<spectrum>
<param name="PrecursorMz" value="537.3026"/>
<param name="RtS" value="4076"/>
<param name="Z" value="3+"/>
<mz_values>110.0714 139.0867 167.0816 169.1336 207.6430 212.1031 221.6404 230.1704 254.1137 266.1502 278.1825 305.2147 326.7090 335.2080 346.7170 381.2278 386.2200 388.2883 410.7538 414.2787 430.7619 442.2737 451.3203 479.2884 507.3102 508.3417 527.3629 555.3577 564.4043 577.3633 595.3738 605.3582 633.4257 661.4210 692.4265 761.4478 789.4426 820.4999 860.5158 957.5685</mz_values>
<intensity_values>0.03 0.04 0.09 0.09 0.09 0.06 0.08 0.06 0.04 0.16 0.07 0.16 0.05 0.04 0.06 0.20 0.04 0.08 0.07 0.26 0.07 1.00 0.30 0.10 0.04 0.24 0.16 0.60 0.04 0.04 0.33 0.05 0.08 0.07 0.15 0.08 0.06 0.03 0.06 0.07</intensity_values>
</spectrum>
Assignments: 110.0714 is immonium H | 221.6404 is b1++ | 278.1825 is b2++ | 305.2147 is whole tag | 326.7090 is b3++ | 346.7170 is y4++ | 381.2278 is y5-H3PO4++ | 410.7538 is b5-H3PO4++ | 414.2787 is a1 | 430.7619 is y6-H3PO4++ | 442.2737 is b1 | 451.3203 is y1 | 479.2884 is y7-H3PO4++ | 508.3417 is y2 | 527.3629 is a2 | 555.3577 is b2 | 577.3633 is y3-H2O | 595.3738 is y3 | 692.4265 is y4 | 761.4478 is y5-H3PO4 | 820.4999 is b5-H3PO4 | 860.5158 is y6-H3PO4 | 957.5685 is y7-H3PO4
Peptide call: (+304.21)-HLPVS(+79.97)PSGK(+304.21)
Reliability: confident
Formula: C57[13C]14H119N14[15N]4O21P
Calculated monoisotopic mass: 1608.8886 Da
Bonds covered: 7 of 8
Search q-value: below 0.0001
Protein match: Ankyrin-2 (ANK2, Q01484)
Position in protein: 1960-1968
Observed mass: 1608.886 Da
Residues the ladder does not order: V4-S5

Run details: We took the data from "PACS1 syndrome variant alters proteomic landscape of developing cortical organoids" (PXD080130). The sample under study is from Homo sapiens. Recorded for this sample: material: cortical organoids. The peptides result from digestion with trypsin. Acquired on Orbitrap Fusion Lumos with HCD.